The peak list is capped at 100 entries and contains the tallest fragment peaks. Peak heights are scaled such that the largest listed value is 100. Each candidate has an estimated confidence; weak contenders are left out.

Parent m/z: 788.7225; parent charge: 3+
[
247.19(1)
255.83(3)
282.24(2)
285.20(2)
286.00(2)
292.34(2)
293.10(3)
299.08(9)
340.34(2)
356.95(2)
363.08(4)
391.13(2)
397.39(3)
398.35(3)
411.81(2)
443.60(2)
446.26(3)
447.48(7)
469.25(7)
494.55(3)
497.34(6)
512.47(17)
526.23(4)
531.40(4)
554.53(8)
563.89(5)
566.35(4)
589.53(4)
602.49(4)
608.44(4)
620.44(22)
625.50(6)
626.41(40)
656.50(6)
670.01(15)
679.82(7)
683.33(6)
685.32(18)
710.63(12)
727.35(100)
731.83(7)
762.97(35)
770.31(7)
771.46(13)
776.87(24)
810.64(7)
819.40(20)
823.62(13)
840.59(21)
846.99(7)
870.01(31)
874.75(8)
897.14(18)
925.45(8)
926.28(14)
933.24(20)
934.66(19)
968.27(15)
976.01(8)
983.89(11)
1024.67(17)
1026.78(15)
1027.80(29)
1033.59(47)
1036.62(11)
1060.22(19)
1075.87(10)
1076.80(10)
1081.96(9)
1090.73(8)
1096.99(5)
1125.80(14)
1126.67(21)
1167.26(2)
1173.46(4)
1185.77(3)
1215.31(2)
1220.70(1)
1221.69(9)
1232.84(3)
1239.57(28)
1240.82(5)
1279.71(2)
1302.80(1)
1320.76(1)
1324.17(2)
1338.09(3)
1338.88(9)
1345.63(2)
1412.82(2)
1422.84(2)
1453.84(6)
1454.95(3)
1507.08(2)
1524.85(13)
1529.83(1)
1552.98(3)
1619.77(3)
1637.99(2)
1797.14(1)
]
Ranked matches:
  YEGFGPSGSMLIVDALTNNVNR[Label:13C(6)15N(4)] (almost certain)
Modifications: a heavy SILAC label on R22
Elemental formula: C96[13C]6H160N24[15N]4O34S
Error: +0.1 ppm
Backbone bonds with an ion: 13 of 21
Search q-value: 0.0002
Protein match: Probable transcriptional regulatory protein NWMN_0638 (NWMN_0638, A6QEX8)
Order not shown by the fragments: Y1-E2, G3-F4, P6-L11, N19-V20
Peak annotations:
* 727.35 = y6 or b14 2+
* 1033.59 = b20 2+
* 626.41 = y5
* 762.97 = b15 2+
* 870.01 = b17 2+
* 1027.80 = y20-H2O 2+
* 1239.57 = b12
* 1126.67 = b11
* 840.59 = y7
* 819.40 = b16 2+
* 934.66 = y18 2+
* 897.14 = y17-H2O 2+
* 512.47 = y4
* 1024.67 = b20-H2O 2+
* 1026.78 = y9
* 670.01 = b13 2+
* 1125.80 = y10
* 823.62 = y7-NH3
* 1524.85 = b15
* 710.63 = y6-NH3 or a7
* 1036.62 = y20 2+
* 1338.88 = b13
* 1081.96 = b21-H2O 2+
* 299.08 = y2
* 1221.69 = b12-H2O or y11-NH3
* 554.53 = b5
* 1090.73 = b21 2+
* 810.64 = b16-H2O 2+
* 1453.84 = b14
* 497.34 = b4
* 608.44 = y5-H2O
* 293.10 = b2
* 1454.95 = b14 M+1
* 1552.98 = y14-NH3
* 1637.99 = b16
* 282.24 = y2-NH3

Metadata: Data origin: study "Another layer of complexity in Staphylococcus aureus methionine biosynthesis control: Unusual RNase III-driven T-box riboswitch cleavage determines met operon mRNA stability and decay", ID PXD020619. Sample species: Staphylococcus aureus subsp. aureus str. Newman. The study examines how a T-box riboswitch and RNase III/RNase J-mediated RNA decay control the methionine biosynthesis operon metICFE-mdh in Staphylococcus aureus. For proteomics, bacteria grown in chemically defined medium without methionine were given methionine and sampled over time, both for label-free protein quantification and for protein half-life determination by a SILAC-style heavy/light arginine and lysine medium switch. Experimental condition: strain: Newman; material: cells; medium: chemically defined medium without methionine; treatment: methionine addition after methionine deprivation; dose: 10 mM methionine. Peptides were produced with trypsin as the protease. The fragment scans are low resolution (about ±0.5 m/z).